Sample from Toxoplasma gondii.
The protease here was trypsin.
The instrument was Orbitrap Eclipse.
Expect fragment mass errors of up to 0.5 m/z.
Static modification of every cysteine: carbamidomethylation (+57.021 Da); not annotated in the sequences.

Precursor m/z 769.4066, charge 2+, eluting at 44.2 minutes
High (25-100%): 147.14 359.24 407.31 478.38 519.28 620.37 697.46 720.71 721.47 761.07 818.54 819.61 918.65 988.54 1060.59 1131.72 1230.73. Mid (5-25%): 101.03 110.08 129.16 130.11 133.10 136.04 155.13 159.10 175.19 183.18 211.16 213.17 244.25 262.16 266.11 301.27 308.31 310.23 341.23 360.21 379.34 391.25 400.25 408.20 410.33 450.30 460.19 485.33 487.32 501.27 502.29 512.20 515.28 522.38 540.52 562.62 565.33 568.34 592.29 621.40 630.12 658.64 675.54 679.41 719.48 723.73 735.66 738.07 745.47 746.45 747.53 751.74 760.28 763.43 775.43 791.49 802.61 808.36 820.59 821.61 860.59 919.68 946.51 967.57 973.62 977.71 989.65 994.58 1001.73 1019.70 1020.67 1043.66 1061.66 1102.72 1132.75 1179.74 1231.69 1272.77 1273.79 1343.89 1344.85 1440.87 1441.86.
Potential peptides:
1. PPLVANQVVTCPDK 99%
Theoretical neutral mass: 1536.7970 Da
Backbone bonds with an ion: 13 of 13
Measured neutral mass: 1536.799 Da
Specificity: one end was not made by the enzyme
Marked peaks: y1-H2O = 129.16 | y1 = 147.14 | y2-H2O = 244.25 | y2 = 262.16 | b3 = 308.31 | y3-H2O = 341.23 | y3 = 359.24 | y3 iso1 = 360.21 | a4 = 379.34 | b4 = 407.31 | b4 iso1 = 408.20 | b5 = 478.38 | y4-H2O = 501.27 | y4 = 519.28 | y5 = 620.37 | y5 iso1 = 621.40 | y6 = 719.48 | y7 = 818.54 | b8 = 819.61 | b8 iso1 = 820.59 | b9 = 918.65 | b9 iso1 = 919.68 | y8 = 946.51 | b10-H2O = 1001.73 | b10 = 1019.70 | b10 iso1 = 1020.67 | y9 = 1060.59 | y9 iso1 = 1061.66 | y10 = 1131.72 | y10 iso1 = 1132.75 | b11 = 1179.74 | y11 = 1230.73 | y11 iso1 = 1231.69 | y12 = 1343.89 | y12 iso1 = 1344.85 | y13 = 1440.87 | y13 iso1 = 1441.86